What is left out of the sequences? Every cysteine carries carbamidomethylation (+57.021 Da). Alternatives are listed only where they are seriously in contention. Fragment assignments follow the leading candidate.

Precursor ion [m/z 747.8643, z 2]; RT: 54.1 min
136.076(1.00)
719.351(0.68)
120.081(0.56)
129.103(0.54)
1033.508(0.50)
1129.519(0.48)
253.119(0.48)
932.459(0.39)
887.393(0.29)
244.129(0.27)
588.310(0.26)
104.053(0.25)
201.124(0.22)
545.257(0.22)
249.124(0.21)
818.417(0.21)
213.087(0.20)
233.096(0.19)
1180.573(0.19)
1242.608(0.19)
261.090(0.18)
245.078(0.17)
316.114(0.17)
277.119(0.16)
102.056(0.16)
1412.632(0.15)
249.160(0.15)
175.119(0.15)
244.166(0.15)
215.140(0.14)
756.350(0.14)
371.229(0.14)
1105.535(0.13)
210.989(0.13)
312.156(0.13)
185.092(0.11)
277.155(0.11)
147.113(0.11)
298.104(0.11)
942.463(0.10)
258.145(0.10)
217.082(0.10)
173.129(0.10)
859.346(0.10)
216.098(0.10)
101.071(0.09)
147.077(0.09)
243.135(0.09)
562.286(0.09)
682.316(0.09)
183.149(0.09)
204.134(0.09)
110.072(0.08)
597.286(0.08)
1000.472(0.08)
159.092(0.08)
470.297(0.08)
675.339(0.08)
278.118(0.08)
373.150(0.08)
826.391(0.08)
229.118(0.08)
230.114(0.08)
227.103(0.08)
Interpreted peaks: immonium Y 136.076; immonium F 120.081; y1-H2O 129.103; b7-H2O 932.459; y5 545.257; a2 249.124; b2 277.119; a1 102.056; y9 1105.535; y1 147.113; y8 942.463; y6 682.316; y2 204.134; immonium H 110.072
Interpretation: EFIYFLHPDEGK, 0.90
PTMs: none
Observed mass: 1493.714 Da
Residues the ladder does not order: E1-F2, F5-L6, P8-E10

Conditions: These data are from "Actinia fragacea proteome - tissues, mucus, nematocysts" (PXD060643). The specimen is from Actinia fragacea. Sample conditions: extract: SDT buffer protein extract, trypsin digest. The proteins had been digested by trypsin. Fragmentation by HCD; spectra measured on Q Exactive HF.